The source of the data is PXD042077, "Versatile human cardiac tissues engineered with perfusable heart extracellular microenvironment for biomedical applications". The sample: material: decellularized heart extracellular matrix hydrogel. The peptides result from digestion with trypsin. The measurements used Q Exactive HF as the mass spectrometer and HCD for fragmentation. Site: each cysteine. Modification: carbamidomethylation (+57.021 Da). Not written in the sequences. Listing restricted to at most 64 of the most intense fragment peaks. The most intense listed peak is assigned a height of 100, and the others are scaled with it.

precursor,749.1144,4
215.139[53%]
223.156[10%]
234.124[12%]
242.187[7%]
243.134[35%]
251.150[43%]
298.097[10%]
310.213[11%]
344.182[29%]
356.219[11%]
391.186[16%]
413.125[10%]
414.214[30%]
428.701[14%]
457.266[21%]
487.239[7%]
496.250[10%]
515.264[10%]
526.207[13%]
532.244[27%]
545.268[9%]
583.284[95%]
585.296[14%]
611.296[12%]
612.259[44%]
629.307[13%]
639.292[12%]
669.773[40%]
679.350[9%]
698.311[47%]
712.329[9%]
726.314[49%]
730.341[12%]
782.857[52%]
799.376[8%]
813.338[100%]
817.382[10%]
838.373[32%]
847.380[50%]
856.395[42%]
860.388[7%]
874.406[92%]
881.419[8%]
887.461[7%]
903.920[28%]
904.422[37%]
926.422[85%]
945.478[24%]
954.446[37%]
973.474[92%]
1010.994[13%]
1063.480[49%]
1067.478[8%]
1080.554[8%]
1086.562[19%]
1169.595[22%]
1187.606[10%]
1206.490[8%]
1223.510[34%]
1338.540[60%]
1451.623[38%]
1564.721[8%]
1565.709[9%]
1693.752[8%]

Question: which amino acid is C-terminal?
Arginine (R).

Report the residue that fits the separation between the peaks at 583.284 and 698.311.
It works out to 115.027, which fits aspartate (D) (residue mass 115.027).

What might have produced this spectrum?
IHYTNTSGVLTLEILDCHIDDSGTYR
Estimated confidence: high, 99%

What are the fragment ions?
LT internal	215.14
a2	223.16
LE internal	243.13
b2	251.15
CH internal	298.10
TLE internal	344.18
LEI internal	356.22
DCH internal	413.13
b3	414.21
b8-H2O++	428.70
LTLE internal	457.27
b9++	487.24
y4	496.25
b4	515.26
LDCH internal	526.21
y9++	532.24
y5	583.28
b11-H2O++	585.30
b5-H2O	611.30
y10++	612.26
b5	629.31
y11++	669.77
y6	698.31
y12++	726.31
y13++	782.86
b7-H2O	799.38
y7	813.34
b7	817.38
y14-H2O++	838.37
y14++	847.38
b8-H2O	856.40
b8	874.41
y15++	903.92
y15++ iso1	904.42
y8	926.42
a9	945.48
y16++	954.45
b9	973.47
y17++	1010.99
y9	1063.48
b10	1086.56
b11-H2O	1169.60
b11	1187.61
y10-NH3	1206.49
y10	1223.51
y11	1338.54
y12	1451.62
y14	1693.75

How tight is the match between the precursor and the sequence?
Calculation gives m/z 749.1132, hence an error of +1.6 ppm.

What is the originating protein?
Titin (A0A480SN35), residues 27195 to 27220 (shared; other genes: 18).